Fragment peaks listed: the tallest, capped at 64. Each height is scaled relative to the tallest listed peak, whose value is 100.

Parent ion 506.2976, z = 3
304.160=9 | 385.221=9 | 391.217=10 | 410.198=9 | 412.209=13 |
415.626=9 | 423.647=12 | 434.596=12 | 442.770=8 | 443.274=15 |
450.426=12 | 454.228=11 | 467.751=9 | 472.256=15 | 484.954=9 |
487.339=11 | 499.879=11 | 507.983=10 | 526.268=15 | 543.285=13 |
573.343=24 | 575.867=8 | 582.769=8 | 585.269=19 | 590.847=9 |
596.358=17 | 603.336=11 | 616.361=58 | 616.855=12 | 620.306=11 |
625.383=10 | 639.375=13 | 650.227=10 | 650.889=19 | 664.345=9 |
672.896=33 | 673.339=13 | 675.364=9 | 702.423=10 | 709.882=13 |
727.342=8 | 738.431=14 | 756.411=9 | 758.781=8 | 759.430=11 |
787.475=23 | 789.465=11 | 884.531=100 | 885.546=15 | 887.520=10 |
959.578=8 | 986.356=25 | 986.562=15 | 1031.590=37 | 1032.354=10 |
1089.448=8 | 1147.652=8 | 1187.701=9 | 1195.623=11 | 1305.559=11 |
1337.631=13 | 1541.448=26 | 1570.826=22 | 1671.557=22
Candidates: {"ATLSLFPYHKIVK": "probable"}
Theoretical neutral mass: 1515.8813 Da; Mass error: -6.8 ppm; Bond coverage: 5 of 12; Protein: Nardilysin (Nrdc, Q8BHG1); Location: 1149-1161
Assignments: 442.770 y7^2+, 616.361 y10^2+, 672.896 y11^2+, 787.475 y6, 884.531 y7, 1031.590 y8

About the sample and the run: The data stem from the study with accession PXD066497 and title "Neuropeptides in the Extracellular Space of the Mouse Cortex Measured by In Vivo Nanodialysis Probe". Sample organism: Mus musculus. The peptides under study were measured in the absence of a protease digestion step. Which instrument? timsTOF Pro.